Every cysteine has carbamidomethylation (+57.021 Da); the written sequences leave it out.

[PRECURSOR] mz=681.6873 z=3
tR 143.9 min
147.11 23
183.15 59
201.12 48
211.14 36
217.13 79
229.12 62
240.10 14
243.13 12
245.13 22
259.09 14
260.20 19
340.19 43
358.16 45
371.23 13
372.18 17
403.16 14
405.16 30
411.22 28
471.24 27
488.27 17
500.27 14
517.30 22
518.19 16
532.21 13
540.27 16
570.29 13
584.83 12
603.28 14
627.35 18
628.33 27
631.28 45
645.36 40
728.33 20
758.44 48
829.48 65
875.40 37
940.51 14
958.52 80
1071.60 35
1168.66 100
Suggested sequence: VEELCPFPLEALQQELK [0.99]
PTMs: only the fixed ones
Elemental formula: C92H147N21O29S
Theoretical neutral mass: 2042.0394 Da
Precursor error: +0.3 ppm
Matched intensity: 94%
Bond coverage: 14 of 16
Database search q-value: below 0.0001
Observed mass: 2042.040 Da
Order not shown by the fragments: V1-E2, Q14-E15
Assignments: 147.11 y(1)+, 260.20 y(2)+, 517.30 y(4)+, 645.36 y(5)+, 758.44 y(6)+, 829.48 y(7)+, 958.52 y(8)+, 1071.60 y(9)+, 1168.66 y(10)+, 584.83 y(10)++, 229.12 b(2)+, 358.16 b(3)+, 471.24 b(4)+, 631.28 b(5)+, 728.33 b(6)+, 875.40 b(7)+, 371.23 y(3)-H2O+, 500.27 y(4)-NH3+, 627.35 y(5)-H2O+, 628.33 y(5)-NH3+, 940.51 y(8)-H2O+, 201.12 a(2)+, 603.28 a(5)+, 183.15 int(PL-CO), 211.14 int(PL), 217.13 int(PF-CO), 243.13 int(EL), 245.13 int(PF), 259.09 int(EE), 340.19 int(PLE), 372.18 int(EEL), 403.16 int(ELC), 405.16 int(CPF), 411.22 int(PLEA), 532.21 int(EELC)

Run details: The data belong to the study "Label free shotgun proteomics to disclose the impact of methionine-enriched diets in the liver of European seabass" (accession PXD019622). The sample material stems from Dicentrarchus labrax. Sample details: material: liver; time: 85 days of feeding. Protein cleavage by trypsin. Instrument for these spectra: Q Exactive.